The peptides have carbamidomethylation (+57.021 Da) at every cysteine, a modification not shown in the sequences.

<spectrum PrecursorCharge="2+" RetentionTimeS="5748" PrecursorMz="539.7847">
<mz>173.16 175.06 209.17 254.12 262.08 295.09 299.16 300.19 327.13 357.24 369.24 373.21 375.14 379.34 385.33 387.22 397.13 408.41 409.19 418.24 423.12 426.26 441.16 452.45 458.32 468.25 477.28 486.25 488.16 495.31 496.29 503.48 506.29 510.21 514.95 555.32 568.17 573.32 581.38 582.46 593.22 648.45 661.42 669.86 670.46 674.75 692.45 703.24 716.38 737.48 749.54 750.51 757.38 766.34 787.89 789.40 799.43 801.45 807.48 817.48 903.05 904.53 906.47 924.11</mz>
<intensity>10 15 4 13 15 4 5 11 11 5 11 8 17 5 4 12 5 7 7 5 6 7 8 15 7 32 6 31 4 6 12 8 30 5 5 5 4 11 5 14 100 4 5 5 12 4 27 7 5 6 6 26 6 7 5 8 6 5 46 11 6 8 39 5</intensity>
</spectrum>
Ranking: {"ATVDVSMLSR": "99%"}
Molecular formula: C44H79N13O16S
Mass error: +5.6 ppm
Intensity explained: 60%
Cleavages seen: 8 of 9
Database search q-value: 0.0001
Observed mass: 1077.555 Da
Residues the ladder does not order: A1-T2
What each peak is: 173.16 b2 | 175.06 y1 | 254.12 b3-H2O | 262.08 y2 | 357.24 y3-H2O | 369.24 b4-H2O | 375.14 y3 | 387.22 b4 | 458.32 a5 | 468.25 b5-H2O | 486.25 b5 | 506.29 y4 | 555.32 b6-H2O | 573.32 b6 | 593.22 y5 | 692.45 y6 | 799.43 b8-H2O | 807.48 y7 | 817.48 b8 | 904.53 b9 | 906.47 y8

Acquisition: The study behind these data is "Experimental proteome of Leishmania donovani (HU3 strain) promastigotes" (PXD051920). This one is from Leishmania donovani. Experimental condition: strain: HU3; material: promastigote cells; time: mid-logarithmic growth phase; medium: RPMI with 10% fetal bovine serum and hemin. Proteins were cut into peptides with trypsin. Spectra from LTQ Orbitrap Velos. Fragment masses are of low resolution, good to about 0.5 m/z.